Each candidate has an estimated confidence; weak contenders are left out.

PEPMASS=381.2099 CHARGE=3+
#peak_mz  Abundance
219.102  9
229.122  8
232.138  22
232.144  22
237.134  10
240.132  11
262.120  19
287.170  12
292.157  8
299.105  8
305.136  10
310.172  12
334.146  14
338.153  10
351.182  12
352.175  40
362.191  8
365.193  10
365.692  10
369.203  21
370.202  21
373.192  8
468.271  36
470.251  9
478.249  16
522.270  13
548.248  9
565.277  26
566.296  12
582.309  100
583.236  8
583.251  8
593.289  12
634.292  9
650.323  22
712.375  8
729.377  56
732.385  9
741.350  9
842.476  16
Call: LDALFNVHGR, probability 99%
Formula: C51H80N16O14
Share of listed intensity explained: 53%
Cleavages seen: 7 of 9
Organism: Caulobacter vibrioides
Fragment matches: b(2) at 229.122, y(2) at 232.138, internal-VH at 237.134, internal-FN at 262.120, y(3)-NH3 at 352.175, y(6)^2 at 365.193, y(3) at 369.203, y(4) at 468.271, y(5)-NH3 at 565.277, y(5) at 582.309, y(6) at 729.377, y(7) at 842.476

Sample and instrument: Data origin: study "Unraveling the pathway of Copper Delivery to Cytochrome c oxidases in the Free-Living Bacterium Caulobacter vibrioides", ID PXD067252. Organism: Caulobacter vibrioides NA1000. Cleaved with trypsin. Recorded on timsTOF Pro.